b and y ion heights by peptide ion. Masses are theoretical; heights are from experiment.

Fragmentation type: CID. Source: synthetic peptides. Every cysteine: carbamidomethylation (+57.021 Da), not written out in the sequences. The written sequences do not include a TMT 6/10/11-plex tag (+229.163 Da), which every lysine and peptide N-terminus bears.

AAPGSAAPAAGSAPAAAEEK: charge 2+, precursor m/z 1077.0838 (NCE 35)
301.2073 2 b1
372.2444 23 b2
376.2757 9 y1
469.2972 1 b3
505.3183 12 y2
526.3187 5 b4
613.3507 17 b5
615.8300 2 y11(2+)
634.3609 9 y3
684.3878 35 b6
699.8749 6 y13(2+)
705.3980 13 y4
735.3935 1 y14(2+)
755.4249 62 b7
776.4351 11 y5
847.4723 4 y6
852.4777 2 b8
891.4652 28 y18(2+)
923.5148 12 b9
926.9838 6 y19(2+)
944.5250 79 y7
994.5519 18 b10
1015.5621 19 y8
1051.5734 5 b11
1102.5941 11 y9
1138.6053 12 b12
1159.6156 37 y10
1209.6425 27 b13
1230.6527 19 y11
1301.6898 7 y12
1377.7324 5 b15
1398.7427 100 y13
1448.7695 6 b16
1469.7798 20 y14
1519.8066 4 b17
1540.8169 7 y15
1627.8489 3 y16
1648.8492 7 b18
1684.8704 3 y17
1777.8918 6 b19
1781.9231 32 y18
1852.9602 3 y19

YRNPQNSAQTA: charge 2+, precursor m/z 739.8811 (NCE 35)
393.2336 2 b1
444.7481 3 b5(2+)
501.7696 11 b6(2+)
545.2856 11 b7(2+)
549.3347 7 b2
580.8041 21 b8(2+)
591.2733 1 y6
644.8334 100 b9(2+)
663.3776 16 b3
695.3572 42 b10(2+)
760.4304 1 b4
816.3846 10 y8
888.4889 9 b5
930.4276 2 y9
1002.5319 8 b6
1086.5287 6 y10
1089.5638 4 b7
1160.6010 16 b8
1288.6595 5 b9

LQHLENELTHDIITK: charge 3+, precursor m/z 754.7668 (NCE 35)
239.1653 1 y2(2+)
343.2543 2 b1
376.2757 12 y1
425.7528 2 b5(2+)
471.3128 4 b2
477.3234 36 y2
478.2923 23 y6(2+)
482.7743 4 b6(2+)
528.8162 5 y7(2+)
547.2956 15 b7(2+)
585.3582 3 y8(2+)
590.4075 51 y3
603.8376 12 b8(2+)
608.3718 6 b3
654.3615 6 b9(2+)
703.4915 38 y4
706.9009 5 y10(2+)
721.4558 6 b4
722.8909 8 b10(2+)
771.4222 9 y11(2+)
780.4044 100 b11(2+)
818.5185 36 y5
827.9643 7 y12(2+)
836.9464 48 b12(2+)
850.4984 9 b5
893.4885 24 b13(2+)
896.4938 5 y13(2+)
944.0123 3 b14(2+)
955.5774 14 y6
960.5231 2 y14(2+)
964.5413 2 b6
1056.6251 8 y7
1093.5840 8 b7
1169.7091 1 y8
1206.6680 10 b8
1307.7157 7 b9

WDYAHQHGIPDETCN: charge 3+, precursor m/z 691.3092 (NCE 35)
293.0914 3 y2
394.1391 2 y3
451.7216 1 b5(2+)
515.7509 1 b6(2+)
523.1817 1 y4
531.2765 4 b2
584.2803 5 b7(2+)
585.7458 2 y10(2+)
612.7910 11 b8(2+)
638.2086 5 y5
654.2753 3 y11(2+)
669.3331 100 b9(2+)
717.8594 7 b10(2+)
735.2614 24 y6
771.3255 2 y13(2+)
775.3729 12 b11(2+)
839.8942 25 b12(2+)
848.3455 2 y7
890.4180 22 b13(2+)
902.4358 2 b5
905.3669 1 y8
970.4333 16 b14(2+)
1030.4944 1 b6

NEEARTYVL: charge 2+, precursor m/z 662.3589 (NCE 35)
231.1703 3 y2
344.2131 12 b1
394.2336 2 y3
415.2219 28 b5(2+)
465.7458 15 b6(2+)
473.2557 35 b2
547.2774 46 b7(2+)
596.8116 54 b8(2+)
602.2983 93 b3
651.3824 3 y5
673.3354 13 b4
722.4196 100 y6
829.4365 3 b5
851.4622 28 y7
930.4843 1 b6
980.5048 12 y8
1093.5476 6 b7
1192.6160 2 b8

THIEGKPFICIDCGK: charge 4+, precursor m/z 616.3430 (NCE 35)
291.1841 1 b3(2+)
297.1676 10 y3(2+)
331.2179 1 b1
354.6810 10 y4(2+)
355.7054 4 b4(2+)
375.5658 6 b6(3+)
376.2757 16 y1
407.9167 2 b7(3+)
411.2231 5 y5(2+)
433.2972 47 y2
456.9395 15 b8(3+)
468.2768 9 b2
491.2384 8 y6(2+)
494.6342 34 b9(3+)
547.7804 100 y7(2+)
562.8450 40 b6(2+)
565.9824 2 y10(3+)
581.3608 49 b3
584.9896 9 y11(3+)
585.6724 80 b11(3+)
593.3278 38 y3
611.3714 3 b7(2+)
624.0148 40 b12(3+)
665.6984 9 y13(3+)
669.8410 8 y9(2+)
677.3583 64 b13(3+)
684.9056 6 b8(2+)
696.3655 10 b14(3+)
708.3548 50 y4
710.4034 5 b4
711.3848 3 y14(3+)
741.4477 29 b9(2+)
821.4388 41 y5
876.9807 5 y11(2+)
878.0050 23 b11(2+)
935.5185 20 b12(2+)
941.5020 4 y12(2+)
981.4695 5 y6
1094.5536 1 y7

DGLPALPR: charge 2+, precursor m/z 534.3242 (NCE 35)
175.1190 9 y1
272.1717 18 y2
345.1971 45 b1
385.2558 4 y3
402.2186 22 b2
456.2929 3 y4
515.3027 81 b3
553.3456 68 y5
612.3555 5 b4
666.4297 9 y6
683.3926 73 b5
723.4512 81 y7
796.4766 100 b6
893.5294 8 b7

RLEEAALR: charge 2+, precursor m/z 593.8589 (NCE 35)
175.1190 22 y1
288.2030 3 y2
344.6848 36 y6(2+)
359.2401 8 y3
379.2239 12 b4(2+)
386.2713 27 b1
401.2269 3 y7(2+)
414.7425 8 b5(2+)
430.2773 100 y4
450.2610 33 b6(2+)
499.3554 13 b2
506.8031 61 b7(2+)
559.3198 56 y5
628.3979 49 b3
688.3624 13 y6
757.4406 74 b4
801.4465 62 y7
828.4777 15 b5
899.5148 41 b6
1012.5989 80 b7